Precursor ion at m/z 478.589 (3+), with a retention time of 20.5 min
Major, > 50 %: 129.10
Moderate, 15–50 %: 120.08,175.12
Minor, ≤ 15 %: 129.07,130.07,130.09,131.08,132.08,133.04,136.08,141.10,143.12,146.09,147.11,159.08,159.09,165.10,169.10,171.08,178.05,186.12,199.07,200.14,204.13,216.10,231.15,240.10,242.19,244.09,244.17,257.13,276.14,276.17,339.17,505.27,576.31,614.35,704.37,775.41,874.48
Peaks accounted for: 175.12 y1 +R, 505.27 y4 +SKD, 576.31 y5 +A, 704.37 y6 +Q, 775.41 y7 +A, 874.48 y8 +V, 129.10 a1, 276.17 a2, 131.08 int. AS-CO, 159.08 int. AS, 257.13 int. QQ, 276.14 int. FQ, 120.08 imm F
Top hit: (+57.02)-VFQQVAQASKDR
Match probability: 70%
Also possible: another sequence or form (30%)

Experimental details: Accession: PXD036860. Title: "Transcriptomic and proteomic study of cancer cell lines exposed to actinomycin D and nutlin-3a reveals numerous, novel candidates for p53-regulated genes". The sample under study is from Homo sapiens. enzyme=trypsin. Peptides were fragmented with HCD and the spectra were recorded on Q Exactive.